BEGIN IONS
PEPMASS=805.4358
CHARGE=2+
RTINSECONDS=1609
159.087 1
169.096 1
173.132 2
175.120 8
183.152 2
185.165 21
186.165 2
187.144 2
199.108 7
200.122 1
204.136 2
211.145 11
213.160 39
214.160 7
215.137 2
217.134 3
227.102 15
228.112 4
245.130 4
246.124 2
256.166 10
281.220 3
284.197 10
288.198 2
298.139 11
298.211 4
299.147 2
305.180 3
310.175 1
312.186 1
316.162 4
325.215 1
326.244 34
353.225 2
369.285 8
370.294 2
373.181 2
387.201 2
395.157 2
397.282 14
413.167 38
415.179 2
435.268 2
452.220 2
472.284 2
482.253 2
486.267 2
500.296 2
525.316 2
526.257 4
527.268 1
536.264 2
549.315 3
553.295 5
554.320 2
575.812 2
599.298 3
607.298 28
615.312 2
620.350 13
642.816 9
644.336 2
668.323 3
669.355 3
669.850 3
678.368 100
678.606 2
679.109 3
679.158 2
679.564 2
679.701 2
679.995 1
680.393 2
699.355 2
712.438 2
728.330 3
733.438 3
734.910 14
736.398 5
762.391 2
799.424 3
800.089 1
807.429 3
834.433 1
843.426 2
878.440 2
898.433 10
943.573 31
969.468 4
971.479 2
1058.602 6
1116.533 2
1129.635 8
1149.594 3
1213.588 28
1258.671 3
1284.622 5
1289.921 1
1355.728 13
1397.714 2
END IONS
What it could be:
1) LVIAPFAGLEFM[Oxidation]TGK 99%
Mods: oxidation on M12; Theoretical neutral mass: 1608.8586 Da; Intensity explained: 36%; Cleavages seen: 10 of 14; Neutral mass: 1608.857 Da; Order taken from the database: L1-V2, G8-L9, E10-F11, G14-K15
Ions assigned: {"185.165": "a2", "204.136": "y2", "213.160": "b2", "284.197": "int VIA", "305.180": "y3", "326.244": "b3", "369.285": "a4", "387.201": "int APFA", "397.282": "b4", "452.220": "y4", "486.267": "int PFAGL", "607.298": "y11(2+)", "615.312": "int PFAGLE", "642.816": "y12(2+)", "699.355": "y13(2+)", "712.438": "b7", "728.330": "y6", "834.433": "y8-64", "898.433": "y8", "969.468": "y9", "1116.533": "y10", "1149.594": "y11-64", "1213.588": "y11", "1284.622": "y12", "1397.714": "y13"}

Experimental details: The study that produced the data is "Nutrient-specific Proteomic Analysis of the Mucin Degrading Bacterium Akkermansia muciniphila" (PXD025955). The sample is from Akkermansia muciniphila ATCC BAA-835. The protease here was trypsin.